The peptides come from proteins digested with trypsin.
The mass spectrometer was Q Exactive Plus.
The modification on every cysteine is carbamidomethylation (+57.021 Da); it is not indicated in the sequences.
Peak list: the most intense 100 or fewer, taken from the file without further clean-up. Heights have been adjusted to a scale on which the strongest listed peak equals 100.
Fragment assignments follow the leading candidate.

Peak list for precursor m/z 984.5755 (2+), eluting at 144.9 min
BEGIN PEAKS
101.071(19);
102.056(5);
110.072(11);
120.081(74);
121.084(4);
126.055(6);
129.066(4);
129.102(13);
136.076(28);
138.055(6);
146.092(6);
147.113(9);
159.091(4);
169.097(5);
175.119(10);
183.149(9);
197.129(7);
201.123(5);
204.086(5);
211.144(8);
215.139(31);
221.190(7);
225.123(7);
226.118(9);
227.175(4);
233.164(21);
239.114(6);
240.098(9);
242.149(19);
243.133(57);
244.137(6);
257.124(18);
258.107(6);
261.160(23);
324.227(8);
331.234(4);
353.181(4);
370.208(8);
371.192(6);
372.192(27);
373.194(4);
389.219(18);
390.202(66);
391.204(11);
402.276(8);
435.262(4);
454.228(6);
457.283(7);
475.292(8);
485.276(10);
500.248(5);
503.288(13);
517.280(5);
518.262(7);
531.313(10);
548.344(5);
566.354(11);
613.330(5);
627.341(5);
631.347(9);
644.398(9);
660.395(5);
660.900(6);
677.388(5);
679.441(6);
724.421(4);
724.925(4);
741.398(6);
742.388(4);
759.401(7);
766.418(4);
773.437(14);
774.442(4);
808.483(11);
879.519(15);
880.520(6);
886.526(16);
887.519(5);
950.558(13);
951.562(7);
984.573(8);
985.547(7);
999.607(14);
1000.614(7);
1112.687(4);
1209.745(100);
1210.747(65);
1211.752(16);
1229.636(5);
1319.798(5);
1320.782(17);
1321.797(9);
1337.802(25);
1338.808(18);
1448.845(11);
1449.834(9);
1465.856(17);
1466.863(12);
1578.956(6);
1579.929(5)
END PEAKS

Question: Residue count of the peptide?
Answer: The peptide has 17 residues.

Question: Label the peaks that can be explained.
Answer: 147.113: y1 +K, 331.234: y3 +AL, 402.276: y4 +A, 531.313: y5 +E, 644.398: y6 +L, 773.437: y7 +E, 886.526: y8 +L, 999.607: y9 +L, 1112.687: y10 +I, 1209.745: y11 +P, 1337.802: y12 +Q, 1465.856: y13 +Q, 1578.956: y14 +L, 243.133: b2 +EI, 390.202: b3 +F, 503.288: b4 +L, 631.347: b5 +Q, 759.401: b6 +Q, 129.102: y1-H2O, 548.344: y10-NH3++, 1319.798: y12-H2O, 1320.782: y12-NH3, 660.395: y12-H2O++, 660.900: y12-NH3++, 1448.845: y13-NH3, 724.421: y13-H2O++, 225.123: b2-H2O, 372.192: b3-H2O, 485.276: b4-H2O, 613.330: b5-H2O, 741.398: b6-H2O, 742.388: b6-NH3, 102.056: a1, 215.139: a2, 475.292: a4, 984.573: precursor++, 183.149: PI-CO internal, 211.144: PI internal, 226.118: QP internal, 227.175: IL internal, 233.164: IF-CO internal, 242.149: LQ internal, 257.124: QQ internal, 261.160: IF internal, 324.227: PIL internal, 370.208: LQQ internal, 389.219: FLQ internal, 517.280: FLQQ internal, 566.354: PILLE internal, 679.441: PILLEL internal, 101.071: immonium Q, 120.081: immonium F, 121.084: immonium F iso1, 244.137: b2 iso1, 373.194: b3-H2O iso1, 391.204: b3 iso1, 724.925: y13-H2O++ iso1, 774.442: y7 iso1, 1000.614: y9 iso1, 1210.747: y11 iso1, 1211.752: y11 iso2, 1321.797: y12-NH3 iso1, 1338.808: y12 iso1, 1466.863: y13 iso1

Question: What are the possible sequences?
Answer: EIFLQQPILLELEAALK - 99%

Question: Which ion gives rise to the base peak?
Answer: m/z 1209.745: y11, the last 11 residues (PILLELEAALK), charge 1+.

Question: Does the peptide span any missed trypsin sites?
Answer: No, none.